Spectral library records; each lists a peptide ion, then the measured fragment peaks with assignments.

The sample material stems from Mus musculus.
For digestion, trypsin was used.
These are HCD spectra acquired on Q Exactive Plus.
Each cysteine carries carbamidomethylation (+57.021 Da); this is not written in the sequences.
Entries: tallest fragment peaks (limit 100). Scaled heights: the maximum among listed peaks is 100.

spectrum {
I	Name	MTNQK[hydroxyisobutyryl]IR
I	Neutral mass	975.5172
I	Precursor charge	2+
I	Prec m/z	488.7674
 Peak m/z   rel_int       ion
  102.037         1
  104.053        41 immonium M
  105.066         1
  112.076         6
  112.087         1 immonium R-NH3
  129.066         2
  129.102         2
  131.027         2
  132.077         4
  152.108         6
  157.097         2
  158.093         2   y1-NH3+
  160.079        61
  170.118        16
  173.129         2
  175.054         4
  175.119        40       y1+
  181.061         2
  185.039         1
  187.091         2
  187.145         8
  198.061         1
  198.088         3 int. TN-H2O
  199.072         1
  203.049         1
  205.101        32       a2+
  215.085         6   b2-H2O+
  216.098         6   int. TN
  226.083         4
  233.096        12       b2+
  243.109         6   int. NQ
  262.152         2
  271.177         4   y2-NH3+
  288.204        26       y2+
  298.188         5
  300.229         3 int. K[hydroxyisobutyryl]I-CO
  306.696         2
  308.162         2
  315.700         1      y4++
  326.172         2
  327.131         1
  328.225         1 int. K[hydroxyisobutyryl]I
  329.128         3   b3-H2O+
  343.200         2 int. QK[hydroxyisobutyryl]
  344.159         3  int. TNQ
  346.199         1
  346.696         2
  347.138         1       b3+
  347.187         2
  354.143         1
  355.204         6
  355.700         4
  364.167         3
  372.724         1      y5++
  388.209         1
  388.708         1
  389.252         1
  397.216         1
  405.730         1
  406.223         2
  414.240         1  y6-H2O++
  414.734         1  y6-NH3++
  423.190         1
  440.217         2
  457.242         7 int. NQK[hydroxyisobutyryl]
  475.199         2       b4+
  484.325         2   y3-H2O+
  485.310         5   y3-NH3+
  502.336        34       y3+
  512.322         2
  541.257         1
  558.287         3 int. TNQK[hydroxyisobutyryl]
  595.360         2
  596.352         1
  612.383         4   y4-H2O+
  613.370        11   y4-NH3+
  630.396        35       y4+
  640.381         6
  678.344         2
  688.318         1
  692.381         1
  709.396         3
  710.392         6
  726.431         3
  727.413        18   y5-NH3+
  738.385         2
  744.439       100       y5+
  755.409         7
  761.440         1
  801.467         5
  802.459         2
  810.448         5
  812.433         2
  827.480         8   y6-H2O+
  828.466        14   y6-NH3+
  838.444         5
  845.488        71       y6+
  847.482         1
  855.470        10
  856.460        11
}
Match probability: 90%

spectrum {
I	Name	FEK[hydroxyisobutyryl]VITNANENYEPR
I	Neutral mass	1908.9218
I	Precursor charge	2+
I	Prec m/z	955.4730
 Peak m/z   rel_int       ion
  102.055         2 immonium E
  106.180         3
  106.187         2
  112.087         2 immonium R-NH3
  120.081        17 immonium F
  129.103         2
  134.168         2
  136.076         2 immonium Y
  146.733         3
  146.745         2
  152.108         9
  158.093         2   y1-NH3+
  170.118        91
  172.098         3
  173.484         8
  175.120        11       y1+
  187.125         3
  187.145        70 int. IT-CO
  197.129         2 int. IT-H2O
  199.181         2
  213.161         2   int. VI
  215.139         3   int. IT
  216.099         3   int. TN
  227.175         2
  243.109         3
  243.135         2
  244.093         2   int. NE
  249.124        12       a2+
  255.146        11   y2-NH3+
  268.203         2
  272.173        70       y2+
  277.118        12       b2+
  286.213        29 int. K[hydroxyisobutyryl]V-CO
  287.136         2  int. TNA
  294.146         4
  308.162         3
  314.208        12 int. K[hydroxyisobutyryl]V
  316.186         2 int. EK[hydroxyisobutyryl]-CO
  326.171        11 int. EK[hydroxyisobutyryl]-H2O
  343.199         3
  344.183        10 int. EK[hydroxyisobutyryl]
  354.166         5
  372.180         4
  401.215         7       y3+
  425.241         6 int. EK[hydroxyisobutyryl]V-H2O
  427.292         5 int. K[hydroxyisobutyryl]VI
  443.253         7 int. EK[hydroxyisobutyryl]V
  453.238         3
  455.232         3
  463.259         6       a3+
  471.245         2
  473.240        26   b3-H2O+
  475.775         2
  491.252       100       b3+
  491.338         3
  510.335         2
  521.211         2
  530.229         2
  549.412         2
  562.329         6       a4+
  564.285         5       y4+
  572.310         3   b4-H2O+
  590.318        11       b4+
  592.321         2
  618.356         4
  661.293         3   y5-NH3+
  678.323        17       y5+
  733.394         2
  734.393         3
  789.340         2
  807.356        11
  846.454         2
  903.349         2
  904.382         4   y7-NH3+
  921.408        20       y7+
  923.441         2
  975.442         2
  992.444        24       y8+
 1072.432         2
 1089.466         5   y9-NH3+
 1093.622         2
 1106.490        34       y9+
 1111.463         2
 1163.528         3
 1164.509         2
 1189.533         2  y10-H2O+
 1190.521         6  y10-NH3+
 1207.537        86      y10+
 1285.562         2
 1302.602         4  y11-H2O+
 1303.612        10
 1304.592         4
 1320.623        83      y11+
 1401.706         2
 1402.664         2  y12-NH3+
 1403.689         4
 1419.693        30      y12+
 1450.768         3
 1451.739         2
 1633.815         2      y13+
}
Match probability: 90%

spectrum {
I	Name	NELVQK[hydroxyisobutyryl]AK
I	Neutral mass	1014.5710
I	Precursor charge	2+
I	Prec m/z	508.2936
 Peak m/z   rel_int       ion
  110.072         3
  117.102         2
  120.081         2
  129.066         3
  129.103        12   y1-H2O+
  130.087         7   y1-NH3+
  146.093         4
  147.113        14       y1+
  152.108         4
  153.066         2
  157.061        11
  170.118        30
  171.077        13
  175.119         2
  181.061        13
  185.056        16
  185.166         9 int. LV-CO
  187.145        23
  197.129         3
  198.088         7
  199.072        30
  200.139         3   y2-H2O+
  209.057         3
  213.161         5   int. LV
  215.140         6 int. EL-CO
  216.098        84       a2+
  218.151        19       y2+
  225.124         3 int. EL-H2O
  226.083        34   b2-H2O+
  227.064         4   b2-NH3+
  227.090         3
  228.135         9   int. VQ
  243.134         3   int. EL
  244.093        84       b2+
  245.162         2
  252.135         2
  253.118         7
  258.182         5 int. K[hydroxyisobutyryl]A-CO
  277.119         2
  281.112         3
  286.177         8 int. K[hydroxyisobutyryl]A
  293.161         4
  294.147         2
  295.129         8
  297.193         3
  298.140         9
  305.114         3
  308.163         3
  312.156         5
  315.203         4 int. QK[hydroxyisobutyryl]-CO
  321.157         3
  322.140         3
  323.124        14
  324.191         3
  325.188         6
  326.171         8
  330.210         2      y5++
  339.167         5   b3-H2O+
  340.150         8   b3-NH3+
  341.219        12  int. LVQ
  342.218         2
  343.199        16 int. QK[hydroxyisobutyryl]
  352.188         8
  357.178        34       b3+
  358.247         2
  370.199         2
  371.194         4
  396.225         4
  397.208         7
  414.228         9
  424.257         2
  432.283        60       y3+
  442.269        23  y7-H2O++
  452.250         3
  456.265         8
  470.262         4 int. ELVQ
  491.266         3
  513.307         5 int. VQK[hydroxyisobutyryl]A
  524.318         2
  525.310         3
  527.351         2
  542.331        31   y4-H2O+
  543.317        48   y4-NH3+
  555.351         8 int. LVQK[hydroxyisobutyryl]
  560.342        59       y4+
  570.328         3
  624.375         4
  626.391         4
  641.400         2
  642.396         3
  658.429         2
  659.411       100       y5+
  669.400         6
  694.380         2
  755.470         3   y6-NH3+
  772.495        71       y6+
  782.479         2
  883.537         3
  901.541         5       y7+
  911.524        26
}
Match probability: 90%

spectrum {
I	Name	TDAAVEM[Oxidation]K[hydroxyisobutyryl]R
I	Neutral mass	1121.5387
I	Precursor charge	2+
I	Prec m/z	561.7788
 Peak m/z   rel_int       ion
  101.071         6
  102.055         3 immonium E
  104.052         2 immonium M
  110.071         6
  114.338         2
  115.087         5 int. AA-CO
  120.080         3
  124.817         2
  128.070         2
  129.066         9
  129.102        17
  130.086         5
  136.076         9
  143.082         5   int. AA
  143.118         3 int. AV-CO
  147.113         9
  152.107        13
  153.226         3
  156.103         6
  170.118        16
  171.077        24
  171.113         8   int. AV
  171.800         2
  173.128         8
  173.475        12
  175.120        23       y1+
  187.071         6   int. DA
  187.145        10
  189.087        25       a2+
  201.124        10
  215.140         5
  217.083       100       b2+
  255.585         4
  258.109         9  int. DAA
  268.781         4
  270.110         8   b3-H2O+
  274.896         5
  288.120        70       b3+
  308.164         6
  313.150         9
  326.172        13
  341.145         7   b4-H2O+
  344.182        10
  344.551         4
  359.159        18       b4+
  362.190         5
  372.222         5   y2-NH3+
  389.252         8       y2+
  398.171         7
  472.293         9 y3-CH4SO+
  501.017         6
  536.288        12       y3+
  564.250         6
  579.701         5
  601.334        43 y4-CH4SO+
  647.320         9   y4-H2O+
  665.329        52       y4+
  700.401        45 y5-CH4SO+
  764.400        39       y5+
  771.440        36 y6-CH4SO+
  783.603         5
  835.437        28       y6+
  842.473        41 y7-CH4SO+
  869.411         5
  906.473        25       y7+
  957.500         6 y8-CH4SO+
  958.490         8
 1037.464         4
 1072.364         6
}
Match probability: 90%